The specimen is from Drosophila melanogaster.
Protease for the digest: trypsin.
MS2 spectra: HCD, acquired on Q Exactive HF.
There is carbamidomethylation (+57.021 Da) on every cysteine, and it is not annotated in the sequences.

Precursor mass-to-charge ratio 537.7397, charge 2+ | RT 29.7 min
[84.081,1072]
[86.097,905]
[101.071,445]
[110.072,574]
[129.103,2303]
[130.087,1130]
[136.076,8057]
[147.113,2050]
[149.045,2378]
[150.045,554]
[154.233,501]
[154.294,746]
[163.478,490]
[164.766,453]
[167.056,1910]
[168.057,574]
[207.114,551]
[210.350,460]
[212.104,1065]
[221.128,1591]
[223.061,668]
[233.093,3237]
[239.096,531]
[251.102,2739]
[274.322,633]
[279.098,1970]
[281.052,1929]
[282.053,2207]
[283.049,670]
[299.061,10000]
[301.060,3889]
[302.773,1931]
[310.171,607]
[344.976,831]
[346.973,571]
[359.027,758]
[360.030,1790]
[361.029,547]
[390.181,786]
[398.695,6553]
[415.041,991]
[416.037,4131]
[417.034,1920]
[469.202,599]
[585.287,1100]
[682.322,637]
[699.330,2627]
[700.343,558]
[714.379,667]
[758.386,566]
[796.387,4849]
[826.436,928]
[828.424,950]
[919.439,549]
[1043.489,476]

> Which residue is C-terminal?
Residue: lysine (K).

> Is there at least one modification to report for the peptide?
Negative.

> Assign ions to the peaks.
immonium K-NH3 84.081
y1-H2O 129.103
y1-NH3 130.087
immonium Y 136.076
y1 147.113
a2 251.102
b2 279.098
y2 310.171
y7-NH3++ 390.181
y7++ 398.695
y5 585.287
y6 699.330
y7 796.387

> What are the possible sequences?
YDPNSSTYK
Assignment confidence: 99%
Other possibilities: -

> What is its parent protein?
Lachesin (Lac, Q24372), residues 89 to 97; number of other genes with the same peptide: 2.

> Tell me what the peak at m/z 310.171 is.
The signal at m/z 310.171 is annotated y2: the last 2 residues (YK), charge 1+.

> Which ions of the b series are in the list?
b2.